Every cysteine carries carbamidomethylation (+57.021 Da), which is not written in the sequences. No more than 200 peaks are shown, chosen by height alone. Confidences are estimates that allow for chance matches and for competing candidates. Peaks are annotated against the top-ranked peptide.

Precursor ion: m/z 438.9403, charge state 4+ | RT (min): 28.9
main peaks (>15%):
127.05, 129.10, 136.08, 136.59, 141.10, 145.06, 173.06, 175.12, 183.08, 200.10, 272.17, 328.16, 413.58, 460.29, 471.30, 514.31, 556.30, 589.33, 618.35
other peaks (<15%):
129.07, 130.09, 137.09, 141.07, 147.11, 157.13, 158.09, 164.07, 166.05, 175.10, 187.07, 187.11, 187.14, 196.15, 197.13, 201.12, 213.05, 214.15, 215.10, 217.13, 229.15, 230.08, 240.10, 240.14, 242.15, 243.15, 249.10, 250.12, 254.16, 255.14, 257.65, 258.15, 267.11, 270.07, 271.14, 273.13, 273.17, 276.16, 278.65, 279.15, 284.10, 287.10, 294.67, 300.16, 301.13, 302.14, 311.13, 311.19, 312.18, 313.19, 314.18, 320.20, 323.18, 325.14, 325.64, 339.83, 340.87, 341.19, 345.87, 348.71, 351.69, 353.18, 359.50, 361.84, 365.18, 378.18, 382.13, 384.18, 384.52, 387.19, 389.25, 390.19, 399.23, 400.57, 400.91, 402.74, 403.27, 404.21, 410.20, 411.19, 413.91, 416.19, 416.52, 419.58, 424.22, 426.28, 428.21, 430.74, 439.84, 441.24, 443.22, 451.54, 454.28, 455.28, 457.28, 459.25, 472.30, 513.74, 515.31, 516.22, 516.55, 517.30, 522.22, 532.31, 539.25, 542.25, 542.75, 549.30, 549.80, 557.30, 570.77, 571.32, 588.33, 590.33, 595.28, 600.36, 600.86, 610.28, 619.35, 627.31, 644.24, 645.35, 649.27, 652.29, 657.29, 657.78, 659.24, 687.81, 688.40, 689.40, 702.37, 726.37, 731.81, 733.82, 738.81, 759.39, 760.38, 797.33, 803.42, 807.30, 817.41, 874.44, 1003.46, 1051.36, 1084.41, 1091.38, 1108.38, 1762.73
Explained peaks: 272.17 y2, 175.12 y1, 136.08 imm Y, 514.31 y3, 145.06 a2, 173.06 b2, 136.59 y2^2+, 570.77 y9^2+, 257.65 y3^2+, 1003.46 y8, 645.35 y4, 323.18 y4^2+, 254.16 y2-H2O, 652.29 y10^2+, 515.31 y3 isotope, 273.17 y2 isotope, 230.08 int(DGG), 255.14 y2-NH3, 351.69 y5^2+, 702.37 y5, 733.82 y11^2+, 759.39 y6, 1091.38 b10-NH3, 158.09 y1-NH3, 382.13 int(HED), 287.10 b3, 270.07 b3-NH3, 137.09 y2^2+ isotope
Ranking: {"GDNYYHEDGGMK[GG]PR": "secure, 99%"}
Modifications: a diglycine remnant of ubiquitin on K12 | Chemical formula: C73H105N23O26S | Precursor mass error: -0.0 ppm | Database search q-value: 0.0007 | Protein: Coiled-coil domain-containing protein 50 (Ccdc50, Q810U5) | Position in protein: 141-154 | Taxon: Mus musculus | Measured neutral mass: 1751.732 Da

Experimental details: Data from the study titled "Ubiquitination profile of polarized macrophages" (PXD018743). The sample was prepared from Mus musculus. Recorded for this sample: material: macrophages; treatment: interleukin-4; extract: K-ε-GG ubiquitin remnant peptide enrichment. Proteins were proteolysed with trypsin. These are HCD spectra acquired on Q Exactive.